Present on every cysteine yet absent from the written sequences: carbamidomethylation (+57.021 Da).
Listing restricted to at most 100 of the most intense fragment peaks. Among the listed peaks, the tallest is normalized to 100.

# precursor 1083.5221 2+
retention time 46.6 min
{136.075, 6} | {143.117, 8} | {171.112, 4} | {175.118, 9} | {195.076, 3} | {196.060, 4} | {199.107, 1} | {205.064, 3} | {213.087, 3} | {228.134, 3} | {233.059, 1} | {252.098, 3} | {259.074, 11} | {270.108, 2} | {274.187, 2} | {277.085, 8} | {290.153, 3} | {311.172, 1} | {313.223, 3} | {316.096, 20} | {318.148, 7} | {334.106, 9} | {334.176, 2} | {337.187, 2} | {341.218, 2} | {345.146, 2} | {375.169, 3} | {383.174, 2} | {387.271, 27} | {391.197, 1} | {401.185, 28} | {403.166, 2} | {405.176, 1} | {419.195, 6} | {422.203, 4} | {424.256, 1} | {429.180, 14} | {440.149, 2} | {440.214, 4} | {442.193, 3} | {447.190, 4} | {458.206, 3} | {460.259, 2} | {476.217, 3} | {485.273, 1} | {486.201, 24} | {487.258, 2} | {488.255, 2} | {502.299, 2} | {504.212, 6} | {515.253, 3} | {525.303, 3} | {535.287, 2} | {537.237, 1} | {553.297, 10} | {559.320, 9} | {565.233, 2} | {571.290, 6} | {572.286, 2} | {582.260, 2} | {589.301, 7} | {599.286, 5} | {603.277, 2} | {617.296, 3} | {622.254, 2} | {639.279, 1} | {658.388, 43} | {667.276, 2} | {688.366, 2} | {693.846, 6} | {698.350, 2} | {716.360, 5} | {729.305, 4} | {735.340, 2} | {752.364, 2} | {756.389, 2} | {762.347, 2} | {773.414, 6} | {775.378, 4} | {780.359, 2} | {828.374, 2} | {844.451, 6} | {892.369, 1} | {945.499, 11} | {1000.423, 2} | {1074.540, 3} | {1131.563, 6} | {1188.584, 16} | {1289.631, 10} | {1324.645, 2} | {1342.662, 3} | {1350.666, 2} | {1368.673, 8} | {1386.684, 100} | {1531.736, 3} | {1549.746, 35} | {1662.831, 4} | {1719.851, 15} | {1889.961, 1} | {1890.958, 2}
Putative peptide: EM[Oxidation]GIGIYPTGGETADVGDLVR
Assignment confidence: 0.99
PTMs: oxidation on M2; Calculated mass: 2165.0310 Da; Mass error: -0.6 ppm; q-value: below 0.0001
Fragment assignments:
  1386.684 y14
  658.388 y6
  1549.746 y15
  387.271 y3
  486.201 b5-18
  316.096 b3-18
  1188.584 y12
  1719.851 y17
  429.180 b4-18
  945.499 y9
  259.074 b2-18
  553.297 b6-64
  1289.631 y13
  175.118 y1
  559.320 y5
  334.106 b3
  277.085 b2
  143.117 int. GI-28
  1368.673 y14-18
  589.301 a6
  318.148 int. M[Oxidation]GI
  693.846 y14^2
  1131.563 y11
  773.414 y7
  419.195 a4
  504.212 b5
  136.075 imm. Y
  844.451 y8
  716.360 b7-64
  599.286 b6-18
  1662.831 y16
  775.378 y15^2
  171.112 int. GI
  440.214 b5-64
  447.190 b4
  1531.736 y15-18
  617.296 b6
  442.193 int. PTGGE
  228.134 int. GIG
  476.217 a5
  213.087 b2-64
  1074.540 y10
  375.169 int. M[Oxidation]GIG
  205.064 int. M[Oxidation]G
  752.364 a7
  274.187 y2
  270.108 b3-64
  502.299 y4
  1890.958 y19+i
  334.176 int. GIY
  780.359 b7
  341.218 int. GIGI
  762.347 b7-18
  756.389 y7-17
  485.273 y4-17
  1889.961 y19
  199.107 int. PT

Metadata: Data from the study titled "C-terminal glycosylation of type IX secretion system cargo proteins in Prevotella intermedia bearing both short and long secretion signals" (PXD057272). Material from Prevotella intermedia ATCC 25611 = DSM 20706 was analysed. Recorded for this sample: strain: ATCC 25611; medium: brain-heart infusion and tryptic soy broth with hemin, vitamin K and cysteine; time: 24 h growth. The proteins underwent trypsin digestion. Note that the instrument was Orbitrap Fusion Lumos.